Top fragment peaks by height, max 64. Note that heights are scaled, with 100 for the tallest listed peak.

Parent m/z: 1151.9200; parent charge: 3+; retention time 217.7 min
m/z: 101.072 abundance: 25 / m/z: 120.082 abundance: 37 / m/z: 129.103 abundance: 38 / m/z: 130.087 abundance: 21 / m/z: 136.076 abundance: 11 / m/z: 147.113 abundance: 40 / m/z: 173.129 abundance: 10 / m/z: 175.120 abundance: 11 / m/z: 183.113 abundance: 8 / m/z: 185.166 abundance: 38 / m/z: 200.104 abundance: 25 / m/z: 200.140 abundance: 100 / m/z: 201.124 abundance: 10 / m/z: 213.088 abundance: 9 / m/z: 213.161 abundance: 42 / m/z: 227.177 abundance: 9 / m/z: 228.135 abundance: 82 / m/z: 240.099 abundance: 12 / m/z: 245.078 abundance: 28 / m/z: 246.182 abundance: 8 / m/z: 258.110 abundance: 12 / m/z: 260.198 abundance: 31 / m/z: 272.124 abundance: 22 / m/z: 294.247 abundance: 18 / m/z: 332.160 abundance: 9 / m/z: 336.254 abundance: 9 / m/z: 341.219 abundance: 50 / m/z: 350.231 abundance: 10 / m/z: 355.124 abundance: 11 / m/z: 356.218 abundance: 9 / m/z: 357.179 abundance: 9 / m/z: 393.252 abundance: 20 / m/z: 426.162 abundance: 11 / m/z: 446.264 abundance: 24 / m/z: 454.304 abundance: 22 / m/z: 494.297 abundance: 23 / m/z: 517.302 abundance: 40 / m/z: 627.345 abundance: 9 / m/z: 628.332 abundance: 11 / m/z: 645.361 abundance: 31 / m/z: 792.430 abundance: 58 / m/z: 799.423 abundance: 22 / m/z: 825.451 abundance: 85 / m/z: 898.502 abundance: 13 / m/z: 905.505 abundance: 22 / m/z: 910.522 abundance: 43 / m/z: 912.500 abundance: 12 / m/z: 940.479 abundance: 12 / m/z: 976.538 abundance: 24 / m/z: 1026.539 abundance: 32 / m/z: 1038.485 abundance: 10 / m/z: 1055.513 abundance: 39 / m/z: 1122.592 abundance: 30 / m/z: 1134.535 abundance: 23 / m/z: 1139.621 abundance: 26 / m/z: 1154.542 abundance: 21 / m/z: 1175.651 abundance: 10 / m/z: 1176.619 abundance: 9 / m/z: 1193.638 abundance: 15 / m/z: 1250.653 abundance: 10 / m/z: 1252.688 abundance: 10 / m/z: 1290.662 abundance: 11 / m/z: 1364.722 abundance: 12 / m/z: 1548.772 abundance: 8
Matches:
  VLLQANRDPDAGIDEAQVEQDAQALFQAGELK as its M+1 isotope	probable
Mods: none
Molecular formula: C148H238N42O53
Theoretical neutral mass: 3451.7219 Da
Intensity explained: 45%
Cleavages seen: 16 of 31
Protein match: Annexin A5 (ANXA5, P08758)
Protein's organism: Homo sapiens
Neutral mass: 3452.738 Da (M+1 peak)
Interpreted peaks:
147.113 → y1
260.198 → y2
446.264 → y4
517.302 → y5
645.361 → y6
792.430 → y7
905.505 → y8
976.538 → y9
1175.651 → y11
1290.662 → y12
213.161 → b2
454.304 → b4
910.522 → b8
1122.592 → b10
1193.638 → b11
1250.653 → b12
129.103 → y1-H2O
130.087 → y1-NH3
627.345 → y6-H2O
628.332 → y6-NH3
1176.619 → b11-NH3
185.166 → a2
240.099 → int AGE-H2O
258.110 → int AGE
357.179 → int QVE
101.072 → Q immonium
120.082 → F immonium

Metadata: The sample originates from Homo sapiens. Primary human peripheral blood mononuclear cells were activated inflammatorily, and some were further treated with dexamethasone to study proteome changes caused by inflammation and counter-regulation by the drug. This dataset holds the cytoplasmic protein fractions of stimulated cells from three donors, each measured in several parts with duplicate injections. The sample: material: peripheral blood mononuclear cells; treatment: inflammatory stimulation; extract: cytoplasmic protein fraction; method: Q Exactive, shotgun LC-MS/MS. Peptides were fragmented with HCD.